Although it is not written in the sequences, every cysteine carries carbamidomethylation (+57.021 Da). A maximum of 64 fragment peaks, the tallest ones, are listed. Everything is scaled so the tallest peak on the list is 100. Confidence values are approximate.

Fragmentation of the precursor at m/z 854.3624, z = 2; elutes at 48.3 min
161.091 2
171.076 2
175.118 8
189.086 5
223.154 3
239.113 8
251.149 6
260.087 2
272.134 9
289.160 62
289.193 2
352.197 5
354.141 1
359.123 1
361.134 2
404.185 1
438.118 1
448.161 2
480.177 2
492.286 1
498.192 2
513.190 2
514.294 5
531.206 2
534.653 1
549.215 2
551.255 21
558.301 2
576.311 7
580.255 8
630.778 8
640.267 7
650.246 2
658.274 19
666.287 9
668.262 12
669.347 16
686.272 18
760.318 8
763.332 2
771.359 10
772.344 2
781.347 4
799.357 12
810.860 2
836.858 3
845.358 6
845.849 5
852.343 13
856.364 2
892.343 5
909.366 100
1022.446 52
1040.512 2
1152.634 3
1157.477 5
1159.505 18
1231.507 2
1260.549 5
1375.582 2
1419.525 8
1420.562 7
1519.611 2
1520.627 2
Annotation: [(161.091, "a2"), (171.076, "b2-H2O"), (175.118, "y1"), (189.086, "b2"), (223.154, "internal HL-CO"), (239.113, "internal TH"), (251.149, "internal HL"), (260.087, "internal SGD"), (272.134, "y2-NH3"), (289.160, "y2"), (352.197, "internal THL"), (354.141, "internal DTH"), (361.134, "internal TSGD"), (404.185, "y3"), (448.161, "b5"), (531.206, "b6-H2O"), (549.215, "b6"), (551.255, "y4"), (580.255, "y10 2+"), (630.778, "y11 2+"), (658.274, "a7"), (666.287, "y5"), (668.262, "b7-H2O"), (686.272, "b7"), (760.318, "y14 2+"), (771.359, "a8"), (781.347, "b8-H2O"), (799.357, "b8"), (845.358, "prec-H2O 2+"), (845.849, "prec-NH3 2+"), (852.343, "y7"), (856.364, "b9"), (892.343, "y8-NH3"), (909.366, "y8"), (1022.446, "y9"), (1157.477, "b12"), (1159.505, "y10"), (1260.549, "y11"), (1375.582, "y12"), (1519.611, "y14"), (1520.627, "y14 13C")]
Peptide candidates:
1. STSGDTHLGGEDFDNR [confident]
Calculated monoisotopic mass: 1706.7132 Da; Precursor error: -1.7 ppm; Explained intensity: 85%; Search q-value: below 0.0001; Measured neutral mass: 1706.710 Da

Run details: The sample under study is from Mytilus edulis. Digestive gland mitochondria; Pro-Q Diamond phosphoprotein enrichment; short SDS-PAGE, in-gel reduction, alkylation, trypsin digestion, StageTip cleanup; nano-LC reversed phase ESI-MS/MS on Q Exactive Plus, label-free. Digestion was done with trypsin.